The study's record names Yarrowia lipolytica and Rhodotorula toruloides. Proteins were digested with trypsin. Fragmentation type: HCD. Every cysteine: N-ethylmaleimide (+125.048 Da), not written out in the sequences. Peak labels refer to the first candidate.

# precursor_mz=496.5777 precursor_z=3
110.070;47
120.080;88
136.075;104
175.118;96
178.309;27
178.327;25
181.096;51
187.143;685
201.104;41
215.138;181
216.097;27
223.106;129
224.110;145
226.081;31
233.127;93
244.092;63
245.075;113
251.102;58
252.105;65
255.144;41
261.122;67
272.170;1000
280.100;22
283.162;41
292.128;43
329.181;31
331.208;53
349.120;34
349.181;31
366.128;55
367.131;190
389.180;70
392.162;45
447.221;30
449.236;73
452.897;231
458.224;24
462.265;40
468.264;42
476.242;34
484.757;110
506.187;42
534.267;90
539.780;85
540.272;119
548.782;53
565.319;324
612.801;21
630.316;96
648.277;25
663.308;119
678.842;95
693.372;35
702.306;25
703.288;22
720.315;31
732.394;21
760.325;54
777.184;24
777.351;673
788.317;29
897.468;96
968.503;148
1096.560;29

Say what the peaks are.
mz,ion
175.118,y1 +R
331.208,y3 +GV
468.264,y4 +H
565.319,y5 +P
283.162,y5++
693.372,y6 +Q
897.468,y8 +GF
449.236,y8++
968.503,y9 +A
484.757,y9++
1096.560,y10 +Q
548.782,y10++
630.316,y11++ +Y
678.842,y12++ +P
452.897,y12+++
392.162,b3 +MPY
648.277,b6 +QAG
476.242,y9-NH3++
540.272,y10-NH3++
201.104,a2
389.180,internal PYQ
110.070,immonium H
120.080,immonium F
136.075,immonium Y

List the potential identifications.
MPYQAGFQPHGVR, probability 99%